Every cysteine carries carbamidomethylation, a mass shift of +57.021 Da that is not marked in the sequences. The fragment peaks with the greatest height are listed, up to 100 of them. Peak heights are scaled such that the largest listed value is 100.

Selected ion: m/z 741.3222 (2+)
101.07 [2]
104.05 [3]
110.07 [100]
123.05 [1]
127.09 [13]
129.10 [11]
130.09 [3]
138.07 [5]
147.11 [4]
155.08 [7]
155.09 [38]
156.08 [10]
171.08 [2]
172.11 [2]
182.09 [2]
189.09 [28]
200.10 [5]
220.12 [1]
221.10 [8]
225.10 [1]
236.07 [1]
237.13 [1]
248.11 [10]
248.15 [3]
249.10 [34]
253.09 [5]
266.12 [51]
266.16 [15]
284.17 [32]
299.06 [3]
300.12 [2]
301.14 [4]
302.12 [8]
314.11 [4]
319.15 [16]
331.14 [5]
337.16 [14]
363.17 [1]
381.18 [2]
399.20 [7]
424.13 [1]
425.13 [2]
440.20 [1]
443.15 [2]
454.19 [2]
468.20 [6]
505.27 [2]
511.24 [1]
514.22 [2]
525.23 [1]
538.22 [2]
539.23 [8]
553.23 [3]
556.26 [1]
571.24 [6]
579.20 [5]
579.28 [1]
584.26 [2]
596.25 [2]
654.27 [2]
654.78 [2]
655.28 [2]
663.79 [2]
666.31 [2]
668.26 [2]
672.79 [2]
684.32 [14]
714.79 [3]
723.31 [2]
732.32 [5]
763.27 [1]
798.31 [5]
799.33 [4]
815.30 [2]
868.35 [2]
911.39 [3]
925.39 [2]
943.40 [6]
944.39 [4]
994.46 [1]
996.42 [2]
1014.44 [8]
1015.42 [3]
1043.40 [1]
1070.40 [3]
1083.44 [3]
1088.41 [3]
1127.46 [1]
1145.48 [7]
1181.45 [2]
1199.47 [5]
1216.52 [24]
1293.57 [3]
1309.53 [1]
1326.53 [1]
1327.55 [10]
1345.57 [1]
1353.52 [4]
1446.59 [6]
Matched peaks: {"101.07": "imm. Q", "104.05": "imm. M", "110.07": "imm. H", "129.10": "y1-H2O", "130.09": "y1-NH3", "147.11": "y1", "172.11": "internal-QA-CO", "200.10": "internal-QA", "225.10": "internal-DH-CO", "248.11": "b2-H2O", "249.10": "b2-NH3", "253.09": "internal-DH", "266.12": "b2", "266.16": "y2-H2O", "284.17": "y2", "319.15": "b3-H2O", "331.14": "internal-QAM", "337.16": "b3", "381.18": "y3-H2O", "399.20": "y3", "440.20": "a4", "468.20": "b4", "511.24": "a5", "514.22": "y4", "539.23": "b5", "553.23": "y5-H2O", "571.24": "y5", "663.79": "y13-H2O^2+", "666.31": "y6-H2O", "668.26": "b13^2+", "672.79": "y13^2+", "684.32": "y6", "732.32": "precursor-H2O^2+", "798.31": "b8", "911.39": "b9", "925.39": "y9-H2O", "943.40": "y9", "1014.44": "y10", "1083.44": "b11", "1145.48": "y11", "1216.52": "y12", "1327.55": "y13-NH3"}
Call: HQAMAGSDIGDDHK
Certainty: 0.99
Modifications: none
Molecular formula: C59H92N20O23S
Theoretical neutral mass: 1480.6365 Da
Precursor error: -4.5 ppm
Matched intensity: 66%
Cleavages seen: 11 of 13
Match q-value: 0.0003

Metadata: Proteins were proteolysed with trypsin. Spectrometer: Q Exactive. Multiply charged fragments may be listed at their singly charged m/z, since the data were charge-deconvoluted.